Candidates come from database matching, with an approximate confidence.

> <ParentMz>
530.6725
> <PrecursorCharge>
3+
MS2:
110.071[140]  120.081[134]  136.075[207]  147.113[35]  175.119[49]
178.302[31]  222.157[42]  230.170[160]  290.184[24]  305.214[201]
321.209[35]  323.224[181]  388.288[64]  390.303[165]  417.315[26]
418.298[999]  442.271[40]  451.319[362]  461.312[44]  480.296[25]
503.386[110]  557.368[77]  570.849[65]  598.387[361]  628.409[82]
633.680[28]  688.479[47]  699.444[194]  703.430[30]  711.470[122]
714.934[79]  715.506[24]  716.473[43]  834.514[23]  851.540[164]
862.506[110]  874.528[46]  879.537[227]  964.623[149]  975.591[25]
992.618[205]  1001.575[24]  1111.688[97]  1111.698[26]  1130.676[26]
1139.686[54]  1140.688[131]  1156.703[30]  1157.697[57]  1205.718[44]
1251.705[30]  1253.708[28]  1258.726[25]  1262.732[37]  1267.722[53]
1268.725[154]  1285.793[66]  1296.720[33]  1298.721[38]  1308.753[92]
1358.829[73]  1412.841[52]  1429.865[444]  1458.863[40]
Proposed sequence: [TMTpro]-RIAAYLFK[TMTpro]
Est. probability: 99%
Mods: a TMTpro tag on the N-terminus and a TMTpro tag on K8; Molecular formula: C64[13C]14H126N14[15N]4O16; Error: +0.4 ppm; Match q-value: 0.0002; Order taken from the database: I2-A3
Matched peaks: immonium F 120.081, immonium Y 136.075, cleaved tag 305.214, b3(2+) 323.224, y1 451.319, b1 461.312, b2-NH3 557.368, y2 598.387, b3-NH3 628.409, a4 688.479, b4-NH3 699.444, y3 711.470, b4 716.473, a5 851.540, b5-NH3 862.506, y4 874.528, b5 879.537, a6 964.623, b6-NH3 975.591, b6 992.618, a7 1111.688, b7 1139.686

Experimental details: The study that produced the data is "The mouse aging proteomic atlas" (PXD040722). Sample organism: Mus musculus. The sample: strain: C57BL/6J; genotype: wild type; mixed in run: ages 6, 15, 24 and 30 months. Peptides were produced with trypsin as the protease. Measurements were performed with Orbitrap Fusion Lumos as the instrument.